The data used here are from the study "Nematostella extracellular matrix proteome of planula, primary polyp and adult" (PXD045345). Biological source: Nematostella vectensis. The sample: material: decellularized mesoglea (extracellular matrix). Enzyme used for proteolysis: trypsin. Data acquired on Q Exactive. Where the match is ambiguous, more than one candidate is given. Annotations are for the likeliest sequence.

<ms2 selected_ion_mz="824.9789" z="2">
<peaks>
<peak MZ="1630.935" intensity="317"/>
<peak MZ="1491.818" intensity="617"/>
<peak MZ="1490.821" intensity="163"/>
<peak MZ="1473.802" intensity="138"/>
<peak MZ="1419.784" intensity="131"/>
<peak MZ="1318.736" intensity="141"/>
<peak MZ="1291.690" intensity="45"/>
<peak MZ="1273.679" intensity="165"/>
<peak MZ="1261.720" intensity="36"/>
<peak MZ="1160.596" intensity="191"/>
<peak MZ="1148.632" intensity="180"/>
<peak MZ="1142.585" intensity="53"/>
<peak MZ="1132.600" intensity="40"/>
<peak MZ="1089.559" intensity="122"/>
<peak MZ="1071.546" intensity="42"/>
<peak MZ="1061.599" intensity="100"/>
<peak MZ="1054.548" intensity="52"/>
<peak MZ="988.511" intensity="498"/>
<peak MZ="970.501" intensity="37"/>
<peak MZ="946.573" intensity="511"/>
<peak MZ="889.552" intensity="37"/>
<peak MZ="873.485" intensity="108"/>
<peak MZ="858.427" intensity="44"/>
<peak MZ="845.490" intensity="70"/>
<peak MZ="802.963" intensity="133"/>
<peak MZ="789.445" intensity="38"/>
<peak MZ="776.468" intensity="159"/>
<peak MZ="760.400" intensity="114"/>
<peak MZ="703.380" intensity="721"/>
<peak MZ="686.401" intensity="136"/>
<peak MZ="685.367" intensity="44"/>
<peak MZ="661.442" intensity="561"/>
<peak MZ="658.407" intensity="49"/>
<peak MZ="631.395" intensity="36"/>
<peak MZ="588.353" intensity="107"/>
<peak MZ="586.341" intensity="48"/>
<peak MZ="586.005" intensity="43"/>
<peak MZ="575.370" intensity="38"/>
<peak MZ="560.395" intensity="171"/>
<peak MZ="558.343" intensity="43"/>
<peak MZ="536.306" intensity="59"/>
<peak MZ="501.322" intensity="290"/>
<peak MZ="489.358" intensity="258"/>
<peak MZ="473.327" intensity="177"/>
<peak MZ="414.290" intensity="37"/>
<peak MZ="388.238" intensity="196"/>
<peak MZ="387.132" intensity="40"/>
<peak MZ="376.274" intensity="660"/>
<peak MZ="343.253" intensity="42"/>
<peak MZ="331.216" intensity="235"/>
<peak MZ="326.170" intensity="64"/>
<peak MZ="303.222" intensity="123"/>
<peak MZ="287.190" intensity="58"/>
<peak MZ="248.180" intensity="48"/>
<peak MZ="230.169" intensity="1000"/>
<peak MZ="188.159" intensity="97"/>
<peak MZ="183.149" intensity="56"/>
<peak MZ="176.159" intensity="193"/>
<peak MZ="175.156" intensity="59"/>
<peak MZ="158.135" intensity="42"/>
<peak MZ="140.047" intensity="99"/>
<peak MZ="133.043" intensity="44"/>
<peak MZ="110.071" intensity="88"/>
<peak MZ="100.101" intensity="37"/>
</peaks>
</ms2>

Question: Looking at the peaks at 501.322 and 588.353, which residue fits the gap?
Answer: Observed 87.031, residue mass 87.032, matched to serine (S).

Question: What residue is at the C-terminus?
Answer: Lysine, i.e. K.

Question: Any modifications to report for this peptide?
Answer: Yes, the peptide is modified: a TMT 6/10/11-plex tag on the N-terminus and a TMT 6/10/11-plex tag on K12.

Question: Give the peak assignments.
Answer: 230.169 tag ion, 703.380 b5, 376.274 y1, 661.442 y4, 946.573 y7, 988.511 b8, 501.322 b3, 489.358 y2, 331.216 b1, 388.238 b2, 1160.596 b10, 1148.632 y9, 473.327 a3, 560.395 y3, 1273.679 b11, 776.468 y5, 1318.736 y11, 303.222 a1, 1089.559 b9, 760.400 b6, 873.485 b7, 588.353 b4, 1061.599 y8, 845.490 a7, 1142.585 b10-18, 685.367 b5-18, 1071.546 b9-18, 1132.600 a10, 970.501 b8-18, 889.552 y6, 1261.720 y10

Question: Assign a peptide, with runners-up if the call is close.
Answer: (+229.16)-TGLSDGLDTALK(+229.16) (firm, 99%)

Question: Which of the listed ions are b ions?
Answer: b1, b2, b3, b4, b5, b6, b7, b8, b9, b10 and b11.

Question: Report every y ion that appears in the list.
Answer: y1, y2, y3, y4, y5, y6, y7, y8, y9, y10 and y11.

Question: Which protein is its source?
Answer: Tetraspanin (NEMVEDRAFT_v1g248242, A7SZN5), residues 116 to 127.

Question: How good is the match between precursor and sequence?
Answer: Computed m/z 824.9797, giving -1.0 ppm error.